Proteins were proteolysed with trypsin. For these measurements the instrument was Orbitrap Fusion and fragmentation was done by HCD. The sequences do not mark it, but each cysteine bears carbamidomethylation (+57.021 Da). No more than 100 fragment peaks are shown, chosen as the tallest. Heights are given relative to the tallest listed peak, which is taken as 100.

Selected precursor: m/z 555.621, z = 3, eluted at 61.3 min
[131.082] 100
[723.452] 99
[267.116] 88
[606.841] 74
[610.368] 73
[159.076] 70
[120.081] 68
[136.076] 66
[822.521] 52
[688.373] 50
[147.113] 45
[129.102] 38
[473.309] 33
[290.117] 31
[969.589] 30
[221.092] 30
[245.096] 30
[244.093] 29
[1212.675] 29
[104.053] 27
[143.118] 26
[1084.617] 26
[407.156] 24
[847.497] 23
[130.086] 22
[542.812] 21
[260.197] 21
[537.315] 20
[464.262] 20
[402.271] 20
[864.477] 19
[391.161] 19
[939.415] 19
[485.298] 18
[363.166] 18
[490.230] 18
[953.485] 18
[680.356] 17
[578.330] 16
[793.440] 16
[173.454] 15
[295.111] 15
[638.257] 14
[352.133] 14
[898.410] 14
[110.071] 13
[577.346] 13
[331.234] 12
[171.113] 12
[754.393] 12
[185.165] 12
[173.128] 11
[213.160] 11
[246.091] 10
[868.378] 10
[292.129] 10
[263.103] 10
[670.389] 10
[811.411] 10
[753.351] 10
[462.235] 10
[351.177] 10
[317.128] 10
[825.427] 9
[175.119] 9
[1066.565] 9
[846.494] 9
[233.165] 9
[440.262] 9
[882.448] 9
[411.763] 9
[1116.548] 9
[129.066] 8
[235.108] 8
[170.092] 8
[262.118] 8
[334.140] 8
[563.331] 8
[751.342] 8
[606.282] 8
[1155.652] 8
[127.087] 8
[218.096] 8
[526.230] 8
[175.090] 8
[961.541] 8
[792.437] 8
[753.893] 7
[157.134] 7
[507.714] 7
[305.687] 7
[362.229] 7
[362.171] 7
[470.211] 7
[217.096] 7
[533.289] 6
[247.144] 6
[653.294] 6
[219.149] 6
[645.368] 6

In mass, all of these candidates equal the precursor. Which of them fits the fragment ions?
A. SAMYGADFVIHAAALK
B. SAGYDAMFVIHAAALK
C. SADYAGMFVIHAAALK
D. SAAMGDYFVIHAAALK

A, peptide SAMYGADFVIHAAALK.

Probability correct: 99%
Peak identities:
imm M	104.05
imm H	110.07
imm F	120.08
internal GA	129.07
y1-H2O	129.10
y1-NH3	130.09
a2	131.08
imm Y	136.08
y1	147.11
b2	159.08
internal VI-CO	185.17
internal VI	213.16
internal FV-CO	219.15
internal YG	221.09
internal DF-CO	235.11
internal GAD	244.09
internal FV	247.14
y2	260.20
internal DF	263.10
internal MY-CO	267.12
b3	290.12
internal YGA	292.13
internal MY	295.11
y6 2+	305.69
y3	331.23
internal ADF	334.14
internal HAAA	351.18
internal MYG	352.13
internal DFV	362.17
y7 2+	362.23
internal GADF	391.16
y4	402.27
internal YGAD	407.16
y8 2+	411.76
y5	473.31
y9 2+	485.30
y10 2+	542.81
y11 2+	578.33
y12 2+	606.84
y6	610.37
y13 2+	688.37
y7	723.45
y14 2+	753.89
y14 2+ iso1	754.39
y8	822.52
y9	969.59
y10	1084.62
y11	1155.65
y12	1212.68
Looks chimeric with: NMAIFLNMR, charge 2, m/z 555.28; its peaks: y1 175.12, b2 246.09, b3 317.13, y4 533.29, y5 680.36, y6 793.44, y7 864.48